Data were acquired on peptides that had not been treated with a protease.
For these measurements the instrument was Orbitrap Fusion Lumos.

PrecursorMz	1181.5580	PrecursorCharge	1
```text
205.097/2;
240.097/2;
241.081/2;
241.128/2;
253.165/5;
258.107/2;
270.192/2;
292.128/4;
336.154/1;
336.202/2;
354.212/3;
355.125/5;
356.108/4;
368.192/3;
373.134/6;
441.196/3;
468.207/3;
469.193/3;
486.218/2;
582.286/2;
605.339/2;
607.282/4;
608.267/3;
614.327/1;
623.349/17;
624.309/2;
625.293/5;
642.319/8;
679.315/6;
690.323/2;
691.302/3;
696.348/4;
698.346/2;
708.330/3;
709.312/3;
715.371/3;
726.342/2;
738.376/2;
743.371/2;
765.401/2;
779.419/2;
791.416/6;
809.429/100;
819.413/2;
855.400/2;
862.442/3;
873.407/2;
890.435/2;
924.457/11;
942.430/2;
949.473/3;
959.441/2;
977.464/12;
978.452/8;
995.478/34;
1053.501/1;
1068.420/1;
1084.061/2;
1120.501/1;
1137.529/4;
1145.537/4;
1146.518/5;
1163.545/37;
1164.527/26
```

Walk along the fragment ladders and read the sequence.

The precursor is at m/z 1181.5580, its charge is 1+, and its neutral mass is 1180.551 Da.

Start at 19.018 (water plus a proton) and follow the y series from the C-terminus:
y1 205.097: +186.079 = W
y2 292.128: +87.031 = S
y 696.348: +404.220 = an unresolved gap
y 809.429: +113.081 = L/I
y 924.457: +115.028 = D
y 1053.501: +129.044 = E
From the last y ion to the whole peptide (MH+): 128.06 = Q

b series | from N-terminus | start H+ (1.007):
b2 258.107: +257.100 = a gap (could be A + W, or E + Q, in either order)
b3 373.134: +115.027 = D
b4 486.218: +113.084 = L/I
b5 642.319: +156.101 = R
b6 743.371: +101.052 = T
b7 890.435: +147.064 = F
b8 977.464: +87.029 = S
Interval from the last b ion to the full peptide (MH+ less H2O): 186.08 = W

The peptide that matches is QEDLRTFSW, with a calculated mass of 1180.551 Da. The steps do not tell L from I, so the letters chosen there are not shown by the ladders.

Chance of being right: 0.99
Ions assigned: 205.097 -> y1, 258.107 -> b2, 270.192 -> int(LR), 292.128 -> y2, 336.154 -> int(TFS), 373.134 -> b3, 468.207 -> b4-H2O, 469.193 -> b4-NH3, 486.218 -> b4, 614.327 -> a5, 624.309 -> b5-H2O, 625.293 -> b5-NH3, 642.319 -> b5, 679.315 -> y5-NH3, 696.348 -> y5, 715.371 -> a6, 726.342 -> b6-NH3, 743.371 -> b6, 791.416 -> y6-H2O, 809.429 -> y6, 862.442 -> a7, 873.407 -> b7-NH3, 890.435 -> b7, 924.457 -> y7, 949.473 -> a8, 977.464 -> b8, 1053.501 -> y8, 1163.545 -> parent-H2O, 1164.527 -> parent-NH3